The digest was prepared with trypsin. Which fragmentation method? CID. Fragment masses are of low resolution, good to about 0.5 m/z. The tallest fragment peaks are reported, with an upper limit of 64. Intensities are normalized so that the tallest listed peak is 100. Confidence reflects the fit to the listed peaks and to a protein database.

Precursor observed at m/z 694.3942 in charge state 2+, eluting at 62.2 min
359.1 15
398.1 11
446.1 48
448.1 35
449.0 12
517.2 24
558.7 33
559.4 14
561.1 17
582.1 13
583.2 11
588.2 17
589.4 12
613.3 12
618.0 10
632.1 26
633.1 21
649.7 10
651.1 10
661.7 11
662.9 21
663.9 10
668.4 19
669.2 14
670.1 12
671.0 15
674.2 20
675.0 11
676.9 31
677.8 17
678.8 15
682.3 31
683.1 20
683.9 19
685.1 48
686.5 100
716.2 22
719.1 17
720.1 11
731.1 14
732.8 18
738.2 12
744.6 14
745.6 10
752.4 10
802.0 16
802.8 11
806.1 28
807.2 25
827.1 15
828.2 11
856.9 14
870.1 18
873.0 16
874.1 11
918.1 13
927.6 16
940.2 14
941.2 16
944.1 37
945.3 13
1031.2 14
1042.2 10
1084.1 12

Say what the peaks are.
* 685.1 = p-H2O(2+)
* 448.1 = y4
* 806.1 = y8
* 632.1 = y6
* 719.1 = y7
* 561.1 = y5
* 827.1 = b10
* 669.2 = b8
* 582.1 = b7
* 449.0 = y4+i
* 738.2 = b9-H2O
* 398.1 = b5
* 651.1 = b8-H2O

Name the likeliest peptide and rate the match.
AAALAALSSALTAEK, near certain

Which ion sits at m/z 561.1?
m/z 561.1 is identified as y5, representing the last 5 residues (LTAEK), charge 1+.

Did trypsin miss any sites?
Zero missed sites.

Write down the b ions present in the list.
b5, b7, b8 and b10.

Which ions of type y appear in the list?
y4, y5, y6, y7 and y8.